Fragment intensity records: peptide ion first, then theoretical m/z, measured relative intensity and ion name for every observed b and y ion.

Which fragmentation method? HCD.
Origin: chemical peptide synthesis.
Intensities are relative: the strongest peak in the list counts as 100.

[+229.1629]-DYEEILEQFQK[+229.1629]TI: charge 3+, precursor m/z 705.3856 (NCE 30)
-----
> 132.102   2.0 "y1"
> 233.150   13.0 "y2"
> 433.271   5.0 "y5++"
> 508.260   3.0 "b2"
> 590.407   37.0 "y3"
> 618.363   2.0 "y8++"
> 637.303   8.0 "b3"
> 718.466   45.0 "y4"
> 766.346   58.0 "b4"
> 865.534   36.0 "y5"
> 879.430   100.0 "b5"
> 941.504   14.0 "b11++"
> 992.514   47.0 "b6"
> 1121.556   28.0 "b7"
> 1249.615   11.0 "b8"
> 1396.683   2.0 "b9"
-----

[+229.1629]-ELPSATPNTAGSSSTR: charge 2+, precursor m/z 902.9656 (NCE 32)
-----
> 175.119   10.0 "y1"
> 276.167   2.0 "y2"
> 359.213   84.0 "b1"
> 363.199   2.0 "y3"
> 450.231   2.0 "y4"
> 472.297   100.0 "b2"
> 537.263   1.0 "y5"
> 569.350   4.0 "b3"
> 594.284   5.0 "y6"
> 656.382   7.0 "b4"
> 665.321   4.0 "y7"
> 667.321   5.0 "y14++"
> 723.863   6.0 "y15++"
> 727.419   14.0 "b5"
> 766.369   3.0 "y8"
> 828.466   29.0 "b6"
> 977.465   33.0 "y10"
> 1039.562   3.0 "b8"
> 1078.512   11.0 "y11"
> 1140.610   2.0 "b9"
> 1149.549   6.0 "y12"
> 1211.647   3.0 "b10"
> 1236.582   7.0 "y13"
> 1268.668   1.0 "b11"
> 1333.634   83.0 "y14"
> 1355.700   1.0 "b12"
> 1446.718   16.0 "y15"
> 1630.812   2.0 "b15"
-----

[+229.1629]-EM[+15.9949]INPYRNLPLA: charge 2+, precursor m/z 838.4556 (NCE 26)
-----
> 300.192   50.0 "y3"
> 359.213   22.0 "b1"
> 413.276   4.0 "y4"
> 506.248   10.0 "b2"
> 575.300   18.0 "b7++"
> 619.332   19.0 "b3"
> 632.321   20.0 "b8++"
> 683.420   7.0 "y6"
> 688.863   95.0 "b9++"
> 733.375   37.0 "b4"
> 737.390   23.0 "b10++"
> 793.932   100.0 "b11++"
> 943.536   44.0 "y8"
> 993.491   7.0 "b6"
> 1057.579   26.0 "y9"
> 1170.663   12.0 "y10"
> 1317.698   16.0 "y11"
> 1376.719   40.0 "b9"
-----

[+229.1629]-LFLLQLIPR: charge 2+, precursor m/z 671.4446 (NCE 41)
-----
> 175.119   27.0 "y1"
> 272.172   61.0 "y2"
> 343.254   47.0 "b1"
> 385.256   10.0 "y3"
> 490.323   51.0 "b2"
> 498.340   11.0 "y4"
> 603.407   87.0 "b3"
> 626.398   12.0 "y5"
> 716.491   71.0 "b4"
> 739.482   20.0 "y6"
> 844.549   100.0 "b5"
> 852.567   21.0 "y7"
> 957.633   34.0 "b6"
> 999.635   48.0 "y8"
> 1070.718   4.0 "b7"
-----

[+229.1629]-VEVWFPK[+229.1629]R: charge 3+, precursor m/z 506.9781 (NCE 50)
-----
> 175.119   39.0 "y1"
> 315.218   3.0 "y3++"
> 329.239   27.0 "b1"
> 458.281   100.0 "b2"
> 531.327   1.0 "y6++"
> 557.350   33.0 "b3"
> 629.430   4.0 "y3"
> 743.429   7.0 "b4"
> 776.498   2.0 "y4"
> 890.497   1.0 "b5"
> 962.577   2.0 "y5"
> 1190.688   2.0 "y7"
-----

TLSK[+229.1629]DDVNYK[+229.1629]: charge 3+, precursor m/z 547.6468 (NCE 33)
-----
> 215.139   24.0 "b2"
> 270.173   4.0 "y2++"
> 376.276   72.0 "y1"
> 387.732   3.0 "b5++"
> 445.245   7.0 "b6++"
> 539.339   74.0 "y2"
> 633.332   3.0 "b9++"
> 653.382   96.0 "y3"
> 670.385   17.0 "y7++"
> 713.901   100.0 "y8++"
> 752.450   19.0 "y4"
> 867.477   8.0 "y5"
> 889.483   20.0 "b6"
> 982.504   6.0 "y6"
-----

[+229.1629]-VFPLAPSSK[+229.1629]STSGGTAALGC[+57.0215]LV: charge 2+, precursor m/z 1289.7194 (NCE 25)
-----
> 329.239   36.0 "b1"
> 476.307   74.0 "b2"
> 561.307   7.0 "y5"
> 632.344   7.0 "y6"
> 686.444   30.0 "b4"
> 703.381   4.0 "y7"
> 757.481   88.0 "b5"
> 787.471   3.0 "b11++"
> 830.987   6.0 "b12++"
> 859.498   5.0 "b13++"
> 888.009   4.0 "b14++"
> 911.483   5.0 "y17++"
> 918.471   4.0 "y10"
> 938.533   11.0 "b15++"
> 947.001   5.0 "y18++"
> 974.051   36.0 "b16++"
> 1005.503   5.0 "y11"
> 1009.570   45.0 "b17++"
> 1028.598   3.0 "b8"
> 1052.069   20.0 "y20++"
> 1066.112   100.0 "b18++"
> 1094.623   22.0 "b19++"
> 1125.604   32.0 "y21++"
> 1174.638   50.0 "b20++"
> 1231.180   88.0 "b21++"
> 1385.856   6.0 "b9"
> 1660.967   6.0 "b12"
> 1821.958   15.0 "y17"
> 1892.995   3.0 "y18"
-----

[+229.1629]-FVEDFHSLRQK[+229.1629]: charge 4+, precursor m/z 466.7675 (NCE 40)
-----
> 330.721   2.0 "y3++"
> 333.208   24.0 "y6+++"
> 376.276   23.0 "y1"
> 377.239   69.0 "b1"
> 382.231   2.0 "y7+++"
> 387.263   10.0 "y4++"
> 430.779   100.0 "y5++"
> 476.307   40.0 "b2"
> 499.309   48.0 "y6++"
> 572.843   16.0 "y7++"
> 605.350   24.0 "b3"
> 630.357   10.0 "y8++"
> 694.878   6.0 "y9++"
> 720.377   96.0 "b4"
> 860.552   2.0 "y5"
> 867.445   7.0 "b5"
-----

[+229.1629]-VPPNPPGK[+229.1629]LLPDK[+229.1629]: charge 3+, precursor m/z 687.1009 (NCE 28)
-----
> 329.239   68.8 "b1"
> 376.276   17.2 "y1"
> 426.291   3.2 "b2"
> 588.355   16.1 "y3"
> 623.390   4.3 "b8++"
> 637.387   8.6 "b4"
> 663.431   5.4 "y8++"
> 679.932   7.5 "b9++"
> 701.440   3.2 "y4"
> 711.958   29.0 "y9++"
> 736.474   14.0 "b10++"
> 768.979   5.4 "y10++"
> 814.524   1.1 "y5"
> 817.506   8.6 "y11++"
> 842.514   7.5 "b12++"
> 866.032   100.0 "y12++"
-----

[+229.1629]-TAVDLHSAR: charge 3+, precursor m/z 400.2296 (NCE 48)
-----
> 175.119   86.0 "y1"
> 235.627   26.0 "y4++"
> 246.156   20.0 "y2"
> 331.218   84.0 "b1"
> 333.188   85.0 "y3"
> 402.255   100.0 "b2"
> 470.247   19.0 "y4"
> 501.323   21.0 "b3"
> 583.331   6.0 "y5"
> 616.350   45.0 "b4"
> 698.358   3.0 "y6"
-----

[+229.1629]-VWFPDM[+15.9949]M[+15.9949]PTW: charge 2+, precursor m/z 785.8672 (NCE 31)
-----
> 205.097   7.0 "y1"
> 306.145   16.0 "y2"
> 329.239   17.0 "b1"
> 403.198   35.0 "y3"
> 515.318   32.0 "b2"
> 550.233   4.0 "y4"
> 662.386   100.0 "b3"
> 759.439   2.0 "b4"
> 874.466   49.0 "b5"
> 909.348   6.0 "y7"
> 1021.501   37.0 "b6"
> 1168.537   28.0 "b7"
-----

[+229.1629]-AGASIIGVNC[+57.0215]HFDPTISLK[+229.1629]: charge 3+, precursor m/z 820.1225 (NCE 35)
-----
> 120.081   8.0 "imm(F)"
> 301.207   12.0 "b1"
> 358.229   6.0 "b2"
> 376.276   62.0 "y1"
> 429.266   8.0 "b3"
> 489.360   18.0 "y2"
> 516.298   19.0 "b4"
> 576.392   36.0 "y3"
> 629.382   40.0 "b5"
> 655.348   14.0 "b11++"
> 689.476   12.0 "y4"
> 728.882   8.0 "b12++"
> 742.466   33.0 "b6"
> 786.396   39.0 "b13++"
> 790.524   5.0 "y5"
> 799.488   46.0 "b7"
> 887.576   100.0 "y6"
> 898.556   26.0 "b8"
> 1002.603   28.0 "y7"
> 1012.599   25.0 "b9"
> 1149.672   19.0 "y8"
> 1172.630   15.0 "b10"
> 1286.731   4.0 "y9"
-----